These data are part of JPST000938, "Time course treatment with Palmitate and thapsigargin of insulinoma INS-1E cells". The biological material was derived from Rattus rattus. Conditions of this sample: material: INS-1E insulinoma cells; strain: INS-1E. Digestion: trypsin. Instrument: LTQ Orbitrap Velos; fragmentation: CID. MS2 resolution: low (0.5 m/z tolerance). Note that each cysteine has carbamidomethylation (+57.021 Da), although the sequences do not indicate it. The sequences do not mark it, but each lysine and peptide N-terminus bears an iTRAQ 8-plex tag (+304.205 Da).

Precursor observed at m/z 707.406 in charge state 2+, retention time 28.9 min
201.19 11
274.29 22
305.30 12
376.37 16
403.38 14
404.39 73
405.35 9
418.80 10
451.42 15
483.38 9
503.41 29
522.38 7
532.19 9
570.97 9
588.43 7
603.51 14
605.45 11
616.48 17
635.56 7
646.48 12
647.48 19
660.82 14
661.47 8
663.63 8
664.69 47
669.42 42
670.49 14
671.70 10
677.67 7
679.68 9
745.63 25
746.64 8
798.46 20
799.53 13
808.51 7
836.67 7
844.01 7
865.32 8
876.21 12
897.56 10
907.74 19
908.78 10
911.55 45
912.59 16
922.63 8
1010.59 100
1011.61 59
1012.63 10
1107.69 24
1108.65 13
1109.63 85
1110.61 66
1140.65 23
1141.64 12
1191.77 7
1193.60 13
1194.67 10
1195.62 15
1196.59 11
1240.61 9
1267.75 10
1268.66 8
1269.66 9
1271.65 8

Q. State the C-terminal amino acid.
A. Residue: arginine (R).

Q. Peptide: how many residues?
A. Residue count: 9.

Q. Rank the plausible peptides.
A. VVLEHEEVR (high, 99%)

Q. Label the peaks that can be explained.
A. 274.29 y2, 376.37 a1, 403.38 y3, 404.39 b1, 405.35 b1 iso1, 503.41 b2, 570.97 b7^2, 588.43 a3, 616.48 b3, 669.42 y5, 670.49 y5 iso1, 745.63 b4, 746.64 b4 iso1, 798.46 y6, 799.53 y6 iso1, 911.55 y7, 912.59 y7 iso1, 1010.59 y8, 1140.65 b7, 1141.64 b7 iso1

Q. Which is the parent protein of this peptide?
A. Coatomer subunit gamma-1 (Copg1, Q4AEF8, Rattus norvegicus), residues 480 to 488.

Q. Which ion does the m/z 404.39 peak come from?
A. The peak at m/z 404.39 belongs to b1, i.e. the first residue (V), charge 1+.

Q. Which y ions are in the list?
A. y2, y3, y5, y6, y7 and y8.